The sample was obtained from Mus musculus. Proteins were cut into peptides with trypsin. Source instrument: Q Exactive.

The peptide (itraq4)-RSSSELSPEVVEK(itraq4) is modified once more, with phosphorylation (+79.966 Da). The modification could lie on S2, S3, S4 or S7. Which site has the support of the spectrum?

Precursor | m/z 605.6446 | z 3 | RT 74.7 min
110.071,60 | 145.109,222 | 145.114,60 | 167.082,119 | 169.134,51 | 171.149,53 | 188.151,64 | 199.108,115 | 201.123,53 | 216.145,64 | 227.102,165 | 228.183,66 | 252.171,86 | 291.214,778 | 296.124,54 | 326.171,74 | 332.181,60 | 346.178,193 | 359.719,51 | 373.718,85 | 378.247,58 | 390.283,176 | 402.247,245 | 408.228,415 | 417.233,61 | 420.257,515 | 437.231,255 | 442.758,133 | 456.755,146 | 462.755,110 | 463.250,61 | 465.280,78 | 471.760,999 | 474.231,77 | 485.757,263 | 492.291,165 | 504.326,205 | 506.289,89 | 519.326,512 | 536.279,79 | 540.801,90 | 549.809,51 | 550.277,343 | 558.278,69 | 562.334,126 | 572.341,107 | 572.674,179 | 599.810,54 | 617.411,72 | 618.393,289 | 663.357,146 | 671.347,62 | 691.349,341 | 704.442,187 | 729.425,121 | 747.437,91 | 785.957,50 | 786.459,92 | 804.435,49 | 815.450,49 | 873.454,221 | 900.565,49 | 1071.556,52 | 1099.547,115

Take b5^2 at 346.178, b5 at 691.349 and b6 at 804.435: this evidence fits S7 and not S4. For b5^2 at 346.178, b5 at 691.349 and b6 at 804.435, S7 gives a match and placement on S3 gives none. Checked against b5^2 at 346.178, b5 at 691.349 and b6 at 804.435: S7 fits, no fit for S2. Result: site S7, (itraq4)-RSSSELS(ph)PEVVEK(itraq4).

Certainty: very strong
Fragment matches: 291.214: y1 | 420.257: y2 | 519.326: y3 | 550.277: b9-98^2 | 691.349: b5 | 618.393: y4 | 485.757: b8-98^2 | 437.231: b7-98^2 | 402.247: y2-18 | 145.109: whole tag | 873.454: b7-98 | 346.178: b5^2 | 227.102: int(PE) | 663.357: a5 | 729.425: y5-18 | 199.108: int(PE-28) | 1099.547: b9-98 | 747.437: y5 | 326.171: int(PEV) | 599.810: b10-98^2 | 804.435: b6